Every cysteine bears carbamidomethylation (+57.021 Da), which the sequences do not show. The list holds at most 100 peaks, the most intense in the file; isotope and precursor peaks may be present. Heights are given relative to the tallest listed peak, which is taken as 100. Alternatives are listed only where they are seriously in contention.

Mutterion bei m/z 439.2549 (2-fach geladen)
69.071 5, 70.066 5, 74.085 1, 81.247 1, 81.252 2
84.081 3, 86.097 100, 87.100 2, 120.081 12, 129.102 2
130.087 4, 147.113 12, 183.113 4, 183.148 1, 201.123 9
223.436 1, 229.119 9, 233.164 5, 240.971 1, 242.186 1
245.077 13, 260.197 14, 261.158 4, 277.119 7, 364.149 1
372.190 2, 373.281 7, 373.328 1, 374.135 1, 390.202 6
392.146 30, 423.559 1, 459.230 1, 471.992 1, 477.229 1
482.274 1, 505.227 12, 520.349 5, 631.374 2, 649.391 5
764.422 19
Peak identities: 147.113 is y1, 260.197 is y2, 373.281 is y3, 520.349 is y4, 649.391 is y5, 764.422 is y6, 229.119 is b2, 505.227 is b4, 129.102 is y1-H2O, 130.087 is y1-NH3, 242.186 is y2-H2O, 631.374 is y5-H2O, 201.123 is a2, 233.164 is internal-FL-CO, 245.077 is internal-DE, 261.158 is internal-FL, 277.119 is internal-EF, 372.190 is internal-EFL-H2O, 374.135 is internal-DEF-H2O, 390.202 is internal-EFL, 392.146 is internal-DEF, 84.081 is immonium K-NH3, 86.097 is immonium L/I, 120.081 is immonium F, 87.100 is immonium L/I 13C
Possible identities:
  IDEFLIK - confident
Modified residues: none | Molecular formula: C42H68N8O12 | Theoretical neutral mass: 876.4957 Da | Error: -0.5 ppm | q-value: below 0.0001 | Protein match: Enolase (BJF96_g7533, A0A2J8FR21) | Measured neutral mass: 876.495 Da | Residues whose order the peaks leave open: none

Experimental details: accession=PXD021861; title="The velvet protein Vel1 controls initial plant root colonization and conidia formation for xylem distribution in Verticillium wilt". Taxon: Verticillium dahliae JR2. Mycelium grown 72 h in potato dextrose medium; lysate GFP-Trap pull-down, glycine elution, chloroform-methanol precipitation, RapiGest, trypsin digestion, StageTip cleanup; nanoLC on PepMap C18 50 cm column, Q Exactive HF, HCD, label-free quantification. Recorded for this sample: strain: JR2; material: mycelium; medium: potato dextrose medium; time: 72 h growth; extract: GFP-Trap affinity pull-down. The digestion used trypsin. Acquisition instrument: Q Exactive HF. Peaks come from MaxQuant's processed lists, in which most multiply charged fragments are given as 1+.